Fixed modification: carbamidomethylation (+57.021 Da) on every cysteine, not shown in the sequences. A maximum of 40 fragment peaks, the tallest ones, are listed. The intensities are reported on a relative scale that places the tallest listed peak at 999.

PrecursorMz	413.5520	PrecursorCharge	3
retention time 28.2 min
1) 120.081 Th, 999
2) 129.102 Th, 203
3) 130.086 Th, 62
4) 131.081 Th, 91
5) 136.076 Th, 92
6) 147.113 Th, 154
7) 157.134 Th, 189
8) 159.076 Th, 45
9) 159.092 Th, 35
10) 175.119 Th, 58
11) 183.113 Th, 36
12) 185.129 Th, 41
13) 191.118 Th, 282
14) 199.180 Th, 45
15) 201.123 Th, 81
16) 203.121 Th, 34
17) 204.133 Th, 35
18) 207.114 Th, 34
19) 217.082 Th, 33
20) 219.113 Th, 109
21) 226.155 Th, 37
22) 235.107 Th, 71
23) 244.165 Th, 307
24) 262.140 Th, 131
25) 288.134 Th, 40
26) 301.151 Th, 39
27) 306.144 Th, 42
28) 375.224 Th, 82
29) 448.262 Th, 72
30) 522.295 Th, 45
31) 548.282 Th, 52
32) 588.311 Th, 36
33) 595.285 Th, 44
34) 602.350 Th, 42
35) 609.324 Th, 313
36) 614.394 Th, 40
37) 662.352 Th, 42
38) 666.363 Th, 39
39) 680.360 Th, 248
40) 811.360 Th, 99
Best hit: ALSEFFKGDPK - 0.90
Mods: none; Bonds covered: 4 of 10; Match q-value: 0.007; Organism: Homo sapiens; Measured neutral mass: 1237.634 Da; Stretches of unproven order: A1-L2, S3-F5, F6-D9
Fragment annotation: 147.113 y1, 244.165 y2, 185.129 b2, 548.282 b5, 129.102 y1-18, 130.086 y1-17, 226.155 y2-18, 157.134 a2, 183.113 internal-LS-18, 201.123 internal-LS, 217.082 internal-SE, 301.151 internal-KGD, 120.081 immonium F

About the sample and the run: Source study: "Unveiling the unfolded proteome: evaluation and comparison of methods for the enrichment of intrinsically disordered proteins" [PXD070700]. Biological source: Homo sapiens. Conditions of this sample: strain: MDA-MB-231; material: cells; health: breast adenocarcinoma; medium: DMEM with 10% fetal bovine serum. Protease for the digest: trypsin. For these measurements the instrument was Orbitrap Exploris 240 and fragmentation was done by HCD.